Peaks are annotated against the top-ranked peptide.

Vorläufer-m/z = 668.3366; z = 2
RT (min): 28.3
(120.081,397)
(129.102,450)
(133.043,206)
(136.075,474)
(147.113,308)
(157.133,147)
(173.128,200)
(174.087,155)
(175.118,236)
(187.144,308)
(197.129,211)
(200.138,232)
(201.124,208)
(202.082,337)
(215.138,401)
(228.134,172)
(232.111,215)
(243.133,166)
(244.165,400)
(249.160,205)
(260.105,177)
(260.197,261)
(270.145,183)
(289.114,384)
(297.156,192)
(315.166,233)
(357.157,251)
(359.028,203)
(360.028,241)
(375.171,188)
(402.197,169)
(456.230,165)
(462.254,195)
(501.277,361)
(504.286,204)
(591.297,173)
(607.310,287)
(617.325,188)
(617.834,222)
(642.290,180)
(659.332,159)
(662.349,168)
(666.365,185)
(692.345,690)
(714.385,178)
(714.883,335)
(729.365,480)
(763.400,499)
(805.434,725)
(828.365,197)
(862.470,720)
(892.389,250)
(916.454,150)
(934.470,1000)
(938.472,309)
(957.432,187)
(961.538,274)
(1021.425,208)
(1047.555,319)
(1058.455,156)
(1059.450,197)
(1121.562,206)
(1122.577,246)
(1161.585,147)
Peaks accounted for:
147.11  y1 +K
260.20  y2 +L
462.25  y4 +SD
591.30  y5 +E
692.35  y6 +T
805.43  y7 +I
934.47  y8 +E
1047.56  y9 +L
289.11  b3 +SSN
402.20  b4 +L
129.10  y1-H2O
916.45  y8-H2O
1058.46  b10-H2O
1059.45  b10-NH3
659.33  precursor-H2O^2
297.16  internal SNL-H2O
315.17  internal SNL
Candidates:
1) SSNLEITESDLK - 99%
Mods: none
Elemental formula: C55H94N14O24
Monoisotopic mass: 1334.6565 Da
Intensity explained: 32%
From protein: Kinesin heavy chain (AWC38_SpisGene13220, A0A2B4RXC7)
Residues: 606-617
Protein's organism: Stylophora pistillata

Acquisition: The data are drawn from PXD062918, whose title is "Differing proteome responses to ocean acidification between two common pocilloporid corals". This one is from Stylophora pistillata. Experimental condition: material: whole body tissue; treatment: seawater pCO2 ~940 ppm; time: 62 days; medium: seawater at 28 C; method: Q Exactive HF, label-free. Enzyme: trypsin. Which fragmentation method? HCD.